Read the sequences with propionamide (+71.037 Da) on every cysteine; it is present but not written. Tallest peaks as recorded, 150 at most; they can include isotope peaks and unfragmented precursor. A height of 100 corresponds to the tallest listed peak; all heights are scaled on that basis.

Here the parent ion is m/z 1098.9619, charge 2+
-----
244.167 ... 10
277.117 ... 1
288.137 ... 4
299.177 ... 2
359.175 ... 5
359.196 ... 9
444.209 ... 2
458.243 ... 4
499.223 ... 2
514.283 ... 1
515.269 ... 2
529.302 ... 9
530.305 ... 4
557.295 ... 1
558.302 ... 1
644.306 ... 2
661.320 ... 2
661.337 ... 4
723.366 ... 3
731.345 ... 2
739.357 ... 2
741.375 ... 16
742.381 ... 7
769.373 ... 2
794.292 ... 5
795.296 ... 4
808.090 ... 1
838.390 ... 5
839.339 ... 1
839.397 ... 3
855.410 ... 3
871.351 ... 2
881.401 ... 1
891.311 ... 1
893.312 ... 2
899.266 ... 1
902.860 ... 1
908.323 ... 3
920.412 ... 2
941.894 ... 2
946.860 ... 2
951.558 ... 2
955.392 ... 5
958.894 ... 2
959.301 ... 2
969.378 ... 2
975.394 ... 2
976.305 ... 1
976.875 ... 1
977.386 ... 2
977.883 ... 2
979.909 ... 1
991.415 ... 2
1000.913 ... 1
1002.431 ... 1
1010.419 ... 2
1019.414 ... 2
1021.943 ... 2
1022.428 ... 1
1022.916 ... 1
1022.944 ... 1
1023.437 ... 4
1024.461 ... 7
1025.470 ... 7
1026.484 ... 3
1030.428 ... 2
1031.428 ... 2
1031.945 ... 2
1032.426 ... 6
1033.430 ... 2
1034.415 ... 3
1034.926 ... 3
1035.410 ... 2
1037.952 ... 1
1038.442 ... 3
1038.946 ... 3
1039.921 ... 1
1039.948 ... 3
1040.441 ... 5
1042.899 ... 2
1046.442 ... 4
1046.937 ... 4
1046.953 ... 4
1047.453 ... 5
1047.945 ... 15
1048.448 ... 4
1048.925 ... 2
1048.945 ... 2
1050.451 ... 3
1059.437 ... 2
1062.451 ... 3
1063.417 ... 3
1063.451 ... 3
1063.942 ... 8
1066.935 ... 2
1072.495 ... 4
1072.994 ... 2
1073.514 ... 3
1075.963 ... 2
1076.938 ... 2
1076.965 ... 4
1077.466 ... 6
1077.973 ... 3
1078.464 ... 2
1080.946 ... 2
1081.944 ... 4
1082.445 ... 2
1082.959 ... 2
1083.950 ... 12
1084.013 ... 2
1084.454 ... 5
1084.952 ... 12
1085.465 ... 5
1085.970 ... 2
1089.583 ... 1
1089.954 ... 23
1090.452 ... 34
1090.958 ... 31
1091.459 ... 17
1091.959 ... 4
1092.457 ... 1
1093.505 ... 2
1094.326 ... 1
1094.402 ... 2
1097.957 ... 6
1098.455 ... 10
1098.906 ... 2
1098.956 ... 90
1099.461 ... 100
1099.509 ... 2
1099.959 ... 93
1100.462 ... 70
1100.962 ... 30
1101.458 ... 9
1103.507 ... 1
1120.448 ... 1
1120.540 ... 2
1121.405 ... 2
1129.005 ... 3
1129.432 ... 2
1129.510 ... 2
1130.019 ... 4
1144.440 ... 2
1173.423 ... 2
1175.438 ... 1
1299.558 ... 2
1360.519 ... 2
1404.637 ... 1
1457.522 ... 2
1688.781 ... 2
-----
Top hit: CIAVGESDGSIWNPDGIDPK and an iron(III) ion in place of three protons (+52.911 Da), position not fixed by the fragments (0.90)
Peak identities:
* 244.167 = y2
* 288.137 = b2
* 359.175 = b3
* 359.196 = y3
* 458.243 = b4
* 515.269 = b5
* 529.302 = y5
* 530.305 = y5 iso1
* 644.306 = b6
* 723.366 = y7-18
* 731.345 = b7
* 741.375 = y7
* 742.381 = y7 iso1
* 838.390 = y8-17
* 839.397 = y8-17 iso1
* 855.410 = y8
* 899.266 = b8
* 955.392 = y18^2
* 1024.461 = y9-17
* 1025.470 = y9-17 iso1
* 1089.954 = prec-18^2
* 1090.452 = prec-18^2 iso1
* 1090.958 = prec-18^2 iso2
* 1091.459 = prec-18^2 iso3
* 1098.956 = prec^2
* 1099.461 = prec^2 iso1
* 1099.959 = prec^2 iso2
* 1100.462 = prec^2 iso3

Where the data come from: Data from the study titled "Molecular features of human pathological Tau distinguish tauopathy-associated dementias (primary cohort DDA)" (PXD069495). The sample comes from Homo sapiens. The peptides result from digestion with trypsin. Run on timsTOF Pro.